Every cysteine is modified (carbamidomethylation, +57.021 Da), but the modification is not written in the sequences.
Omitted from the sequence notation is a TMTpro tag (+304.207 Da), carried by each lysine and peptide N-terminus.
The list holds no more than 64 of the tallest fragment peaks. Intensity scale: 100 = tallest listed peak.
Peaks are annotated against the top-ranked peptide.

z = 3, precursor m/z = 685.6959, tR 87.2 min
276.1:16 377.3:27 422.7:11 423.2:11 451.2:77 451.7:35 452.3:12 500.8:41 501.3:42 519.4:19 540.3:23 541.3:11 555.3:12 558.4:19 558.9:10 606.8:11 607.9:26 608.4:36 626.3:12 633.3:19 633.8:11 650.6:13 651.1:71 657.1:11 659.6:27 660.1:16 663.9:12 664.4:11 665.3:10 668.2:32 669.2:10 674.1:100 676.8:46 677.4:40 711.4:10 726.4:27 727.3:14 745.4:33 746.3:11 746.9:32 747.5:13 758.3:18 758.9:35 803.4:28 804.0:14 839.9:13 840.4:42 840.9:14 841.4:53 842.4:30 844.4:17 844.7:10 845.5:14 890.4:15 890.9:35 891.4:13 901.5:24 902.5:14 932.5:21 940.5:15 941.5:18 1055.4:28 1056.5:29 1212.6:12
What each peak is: 276.1 = y2 | 377.3 = y3 | 500.8 = b7++ | 519.4 = b2 | 540.3 = y4 | 541.3 = y4 13C | 558.4 = b8++ | 607.9 = b9++ | 726.4 = y5 | 727.3 = y5 13C | 745.4 = b4 | 746.3 = b4 13C | 758.9 = b11++ | 840.4 = b12++ | 841.4 = y6 | 842.4 = y6 13C | 844.4 = b5 | 890.9 = b13++ | 901.5 = b6 | 902.5 = b6 13C | 940.5 = y7 | 941.5 = b14++ | 1055.4 = y8
Match: TLPEVGVDVDWYTTR [99%]
Modified residues: only the fixed ones | Molecular formula: C87[13C]7H144N20[15N]2O29 | Theoretical neutral mass: 2054.0645 Da | Mass error: +0.7 ppm | Backbone bonds with an ion: 12 of 14 | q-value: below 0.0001 | From protein: Fe-S oxidoreductase (KY5_2719c, A0A291Q8C2) | Protein's organism: Streptomyces formicae

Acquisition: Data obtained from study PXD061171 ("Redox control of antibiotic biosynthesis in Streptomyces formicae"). Taxon: Streptomyces formicae. The sample: material: whole-cell biomass; medium: SFM agar; time: 5 days growth. Protein cleavage by trypsin. Data were collected with CID fragmentation on Orbitrap Eclipse. Fragment tolerance: 0.5 m/z.